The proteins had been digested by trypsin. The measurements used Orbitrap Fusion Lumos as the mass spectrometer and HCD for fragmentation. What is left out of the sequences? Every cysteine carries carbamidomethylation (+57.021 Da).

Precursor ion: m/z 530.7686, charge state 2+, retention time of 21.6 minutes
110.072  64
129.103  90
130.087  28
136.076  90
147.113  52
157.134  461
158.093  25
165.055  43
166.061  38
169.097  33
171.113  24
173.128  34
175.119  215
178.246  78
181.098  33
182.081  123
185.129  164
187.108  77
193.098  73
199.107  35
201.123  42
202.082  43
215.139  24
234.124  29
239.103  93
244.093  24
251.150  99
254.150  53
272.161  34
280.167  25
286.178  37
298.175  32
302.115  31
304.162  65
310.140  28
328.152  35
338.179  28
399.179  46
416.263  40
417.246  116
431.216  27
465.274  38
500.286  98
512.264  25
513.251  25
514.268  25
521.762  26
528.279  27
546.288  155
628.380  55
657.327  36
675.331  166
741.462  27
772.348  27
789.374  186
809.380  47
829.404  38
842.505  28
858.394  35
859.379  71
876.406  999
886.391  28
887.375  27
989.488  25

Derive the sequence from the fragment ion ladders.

The neutral mass of the precursor (m/z 530.7686, 2+) is 1059.523 Da.

y-ion ladder, read starting at the C-terminus, from H2O plus a proton (19.018):
y1 175.119: +156.101 = R
y2 304.162: +129.043 = E
y3 417.246: +113.084 = L/I
y4 546.288: +129.042 = E
y5 675.331: +129.043 = E
y6 789.374: +114.043 = N
y7 876.406: +87.032 = S
y8 989.488: +113.082 = L/I
Going from the last y ion to the whole peptide (MH+): 71.04 = A

b ions read from the N-terminal end; the starting point is a proton (1.007):
b2 185.129: +184.122 = tentatively A + L/I, order unknown
b3 272.161: +87.032 = S

For the matched peptide, ALSNEEIER, the calculated mass is 1059.520 Da. The steps do not tell L from I, so the letters chosen there are not shown by the ladders.

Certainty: firm, 99%
Annotated peaks: y1+ (175.119) | y2+ (304.162) | y3+ (417.246) | y4+ (546.288) | y5+ (675.331) | y6+ (789.374) | y7+ (876.406) | y8+ (989.488) | b2+ (185.129) | b3+ (272.161) | y1-NH3+ (158.093) | y4-H2O+ (528.279) | y5-H2O+ (657.327) | y6-NH3+ (772.348) | y7-H2O+ (858.394) | y7-NH3+ (859.379) | b3-H2O+ (254.150) | a2+ (157.134) | precursor-H2O++ (521.762) | int(LS-CO) (173.128) | int(LS) (201.123) | int(SN) (202.082) | int(NE) (244.093)